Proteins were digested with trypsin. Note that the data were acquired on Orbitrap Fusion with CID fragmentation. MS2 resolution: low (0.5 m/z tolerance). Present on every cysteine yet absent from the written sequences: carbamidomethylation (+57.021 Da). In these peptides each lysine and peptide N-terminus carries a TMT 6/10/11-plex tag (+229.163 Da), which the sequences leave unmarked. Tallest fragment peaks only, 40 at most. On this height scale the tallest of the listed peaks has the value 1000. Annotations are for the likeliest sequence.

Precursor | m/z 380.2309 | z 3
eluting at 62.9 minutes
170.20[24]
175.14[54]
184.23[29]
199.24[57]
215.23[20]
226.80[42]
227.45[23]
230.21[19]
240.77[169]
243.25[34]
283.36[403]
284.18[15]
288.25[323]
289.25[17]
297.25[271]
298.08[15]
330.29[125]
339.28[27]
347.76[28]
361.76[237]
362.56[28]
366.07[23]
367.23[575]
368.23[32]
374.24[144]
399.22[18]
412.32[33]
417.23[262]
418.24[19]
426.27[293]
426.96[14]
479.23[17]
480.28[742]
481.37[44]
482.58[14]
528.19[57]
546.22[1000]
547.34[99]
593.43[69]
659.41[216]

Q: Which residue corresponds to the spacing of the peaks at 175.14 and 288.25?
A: The observed gap, 113.11, agrees with the residue mass of leucine or isoleucine (L/I), 113.08.

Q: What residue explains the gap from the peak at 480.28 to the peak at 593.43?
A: The spacing of 113.15 matches leucine or isoleucine (L/I), whose residue mass is 113.08.

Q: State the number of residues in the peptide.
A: Residue count: 7.

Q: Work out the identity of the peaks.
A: y1 +R at 175.14; y2 +I at 288.25; y3 +E at 417.23; y4 +E at 546.22; y5 +L at 659.41; y5 2+ at 330.29; b1 +H at 367.23; b1 2+ at 184.23; b2 +L at 480.28; b2 2+ at 240.77; b3 +L at 593.43; b3 2+ at 297.25; b4 2+ +E at 361.76; b5 2+ +E at 426.27; a1 at 339.28; precursor-H2O 3+ at 374.24; b1 isotope at 368.23; y3 isotope at 418.24; b2 isotope at 481.37; y4 isotope at 547.34

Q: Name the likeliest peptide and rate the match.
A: HLLEEIR, probability 99%

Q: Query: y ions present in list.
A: y1, y2, y3, y4 and y5.

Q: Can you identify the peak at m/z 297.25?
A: m/z 297.25 is identified as b3 2+, representing the first 3 residues (HLL), charge 2+.